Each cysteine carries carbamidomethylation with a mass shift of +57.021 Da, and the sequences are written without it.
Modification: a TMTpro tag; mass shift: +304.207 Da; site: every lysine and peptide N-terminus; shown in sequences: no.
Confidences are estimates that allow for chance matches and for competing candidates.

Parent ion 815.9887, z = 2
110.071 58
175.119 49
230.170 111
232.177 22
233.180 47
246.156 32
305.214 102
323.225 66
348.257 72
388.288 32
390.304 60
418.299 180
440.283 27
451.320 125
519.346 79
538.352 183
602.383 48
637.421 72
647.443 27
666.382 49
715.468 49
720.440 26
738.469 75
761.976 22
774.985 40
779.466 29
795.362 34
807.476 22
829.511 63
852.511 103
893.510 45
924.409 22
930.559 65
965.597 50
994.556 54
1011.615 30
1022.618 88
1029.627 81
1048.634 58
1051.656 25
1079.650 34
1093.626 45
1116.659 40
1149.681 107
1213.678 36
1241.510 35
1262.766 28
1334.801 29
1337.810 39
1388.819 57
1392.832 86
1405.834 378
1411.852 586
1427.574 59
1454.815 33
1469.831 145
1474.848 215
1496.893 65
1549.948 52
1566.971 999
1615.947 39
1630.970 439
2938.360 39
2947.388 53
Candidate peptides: {"LTM[+15.9949]LNTVSK": "near certain"}
PTMs: oxidation on M3
Elemental formula: C59[13C]14H129N13[15N]4O21S
Theoretical neutral mass: 1629.9621 Da
Explained intensity: 37%
Cleavages seen: 8 of 8
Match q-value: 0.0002
Organism: Rattus norvegicus
Observed mass: 1629.963 Da
Order taken from the database: none
Assigned peaks: p at 1630.970 | y2 at 538.352 | b1 at 418.299 | y1 at 451.320 | y8-CH4SO at 1149.681 | y5 at 852.511 | intact tag at 305.214 | b7-CH4SO at 1029.627 | b2 at 519.346 | y4 at 738.469 | y3 at 637.421 | b6-CH4SO at 930.559 | b5-CH4SO at 829.511 | a1 at 390.304 | y7-CH4SO at 1048.634 | b6 at 994.556 | y6 at 965.597 | b4-CH4SO at 715.468 | b3 at 666.382 | b3-CH4SO at 602.383 | b7 at 1093.626 | b5 at 893.510 | b8-CH4SO at 1116.659 | y8 at 1213.678 | b4 at 779.466 | p-NH3 2+ at 807.476

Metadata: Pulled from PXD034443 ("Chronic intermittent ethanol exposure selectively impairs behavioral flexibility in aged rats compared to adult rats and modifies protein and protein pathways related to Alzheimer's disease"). The sample was taken from Rattus norvegicus. Sample details: material: hippocampus; time: young adult (8 weeks old at start); tmt mix: ethanol gavage and water gavage rats; fraction: 16. Enzyme: trypsin. Instrument = Q Exactive HF.